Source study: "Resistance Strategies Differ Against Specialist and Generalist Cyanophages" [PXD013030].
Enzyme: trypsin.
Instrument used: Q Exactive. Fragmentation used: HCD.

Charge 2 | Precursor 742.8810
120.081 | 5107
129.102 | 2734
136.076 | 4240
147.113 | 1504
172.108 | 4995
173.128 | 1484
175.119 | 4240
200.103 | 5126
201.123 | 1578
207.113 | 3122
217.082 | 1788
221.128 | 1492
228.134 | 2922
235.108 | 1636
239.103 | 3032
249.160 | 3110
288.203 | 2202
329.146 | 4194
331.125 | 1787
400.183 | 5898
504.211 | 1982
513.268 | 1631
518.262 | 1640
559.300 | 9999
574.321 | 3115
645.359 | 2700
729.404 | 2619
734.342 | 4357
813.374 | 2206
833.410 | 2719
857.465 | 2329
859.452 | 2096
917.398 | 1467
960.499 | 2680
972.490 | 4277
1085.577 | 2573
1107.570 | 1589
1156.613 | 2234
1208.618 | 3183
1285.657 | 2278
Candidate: [+57.0215]-AAEALDQGLPWTR
Probability correct: 0.75
Could also be: none
Fragment assignments:
120.081 | 5107 ?
129.102 | 2734 ?
136.076 | 4240 ?
147.113 | 1504 ?
172.108 | 4995 a(2)
173.128 | 1484 ?
175.119 | 4240 y(1)
200.103 | 5126 b(2)
201.123 | 1578 ?
207.113 | 3122 ?
217.082 | 1788 ?
221.128 | 1492 ?
228.134 | 2922 ?
235.108 | 1636 ?
239.103 | 3032 ?
249.160 | 3110 ?
288.203 | 2202 ?
329.146 | 4194 b(3)
331.125 | 1787 ?
400.183 | 5898 b(4)
504.211 | 1982 ?
513.268 | 1631 b(5)
518.262 | 1640 ?
559.300 | 9999 y(4)
574.321 | 3115 ?
645.359 | 2700 ?
729.404 | 2619 y(6)
734.342 | 4357 ?
813.374 | 2206 b(8)
833.410 | 2719 ?
857.465 | 2329 y(7)
859.452 | 2096 ?
917.398 | 1467 ?
960.499 | 2680 ?
972.490 | 4277 y(8)
1085.577 | 2573 y(9)
1107.570 | 1589 ?
1156.613 | 2234 y(10)
1208.618 | 3183 ?
1285.657 | 2278 y(11)